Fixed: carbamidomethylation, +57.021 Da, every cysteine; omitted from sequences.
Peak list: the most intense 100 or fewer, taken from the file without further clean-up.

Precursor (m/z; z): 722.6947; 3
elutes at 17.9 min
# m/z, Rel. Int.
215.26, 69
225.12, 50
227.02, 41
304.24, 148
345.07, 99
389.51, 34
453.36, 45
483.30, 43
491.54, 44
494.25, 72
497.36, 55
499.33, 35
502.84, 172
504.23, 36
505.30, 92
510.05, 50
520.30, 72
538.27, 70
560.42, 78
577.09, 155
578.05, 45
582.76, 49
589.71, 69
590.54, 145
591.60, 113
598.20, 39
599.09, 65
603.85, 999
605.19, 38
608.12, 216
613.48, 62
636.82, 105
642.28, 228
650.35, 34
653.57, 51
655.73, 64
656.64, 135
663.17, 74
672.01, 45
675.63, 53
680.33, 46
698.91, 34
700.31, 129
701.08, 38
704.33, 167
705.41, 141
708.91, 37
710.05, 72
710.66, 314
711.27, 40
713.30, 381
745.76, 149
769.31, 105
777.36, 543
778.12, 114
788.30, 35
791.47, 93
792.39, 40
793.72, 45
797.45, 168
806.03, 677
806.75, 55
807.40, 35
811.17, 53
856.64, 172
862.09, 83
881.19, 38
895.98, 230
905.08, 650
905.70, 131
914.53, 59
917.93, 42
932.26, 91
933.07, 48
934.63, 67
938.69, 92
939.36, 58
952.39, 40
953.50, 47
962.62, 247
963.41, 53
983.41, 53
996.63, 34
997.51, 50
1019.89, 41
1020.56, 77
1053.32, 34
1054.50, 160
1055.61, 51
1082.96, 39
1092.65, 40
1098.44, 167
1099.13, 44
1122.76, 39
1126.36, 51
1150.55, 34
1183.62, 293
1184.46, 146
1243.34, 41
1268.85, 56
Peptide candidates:
1. ELDPTGPNQPIVKGEATDER (0.99)
Calculated mass: 2165.0600 Da
Share of listed intensity explained: 45%
Bonds covered: 13 of 19
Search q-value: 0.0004
Explained peaks:
y17+++: 603.85
y15++: 806.03
y17++: 905.08
y7: 777.36
b7: 710.66
y18++: 962.62
y17-H2O++: 895.98
y18+++: 642.28
y11++: 608.12
y9++: 502.84
y16++: 856.64
y2: 304.24
b18++: 932.26
y4: 520.30
a2: 215.26
b6: 613.48
y12++: 672.01
b9: 952.39
b8-NH3: 807.40
b19++: 996.63

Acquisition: The study's record names Acetobacterium wieringae and Anaerotignum neopropionicum DSM 3847. Enzymatic digestion was performed using trypsin. Instrument: LTQ Orbitrap, CID. Low-resolution MS/MS; allow 0.5 m/z on fragment masses.